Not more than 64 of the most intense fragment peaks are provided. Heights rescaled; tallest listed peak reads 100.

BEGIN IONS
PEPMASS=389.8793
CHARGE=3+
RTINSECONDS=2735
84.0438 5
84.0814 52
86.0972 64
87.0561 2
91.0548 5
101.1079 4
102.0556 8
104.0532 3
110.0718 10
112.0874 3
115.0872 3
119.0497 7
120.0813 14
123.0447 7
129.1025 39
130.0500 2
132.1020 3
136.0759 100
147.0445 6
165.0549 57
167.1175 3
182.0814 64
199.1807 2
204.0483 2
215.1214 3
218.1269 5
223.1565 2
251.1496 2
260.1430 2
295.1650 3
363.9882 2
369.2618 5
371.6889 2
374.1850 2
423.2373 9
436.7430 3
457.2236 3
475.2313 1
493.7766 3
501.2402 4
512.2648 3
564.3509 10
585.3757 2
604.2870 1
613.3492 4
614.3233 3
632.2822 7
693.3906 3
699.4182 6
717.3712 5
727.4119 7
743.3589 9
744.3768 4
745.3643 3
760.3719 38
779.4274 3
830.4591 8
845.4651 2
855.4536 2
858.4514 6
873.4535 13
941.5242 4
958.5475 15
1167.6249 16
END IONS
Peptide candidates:
#1 KMNTERILY (confidence 99%)
PTMs: none
Formula: C51H86N14O15S
Calculated mass: 1166.6118 Da
Error: +3.7 ppm
Matched intensity: 60%
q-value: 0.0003
Explained peaks:
182.08: y1
295.17: y2
564.35: y4
693.39: y5
260.14: b2
374.19: b3
475.23: b4
760.37: b6
873.45: b7
493.78: b8 2+
457.22: b4-H2O
743.36: b6-NH3
371.69: b6-H2O 2+
855.45: b7-H2O
101.11: a1
845.47: a7
1167.62: precursor
501.24: int(NTER)
84.04: immonium E-H2O
84.08: immonium K-NH3
86.10: immonium L/I
87.06: immonium N
102.06: immonium E
104.05: immonium M
112.09: immonium R-NH3
136.08: immonium Y

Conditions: The sample under study is from Homo sapiens. Sample details: extract: MHC class I immunoprecipitated peptides. A protease was not used on the sample before the peptides were measured. Mass spectrometer used: orbitrap.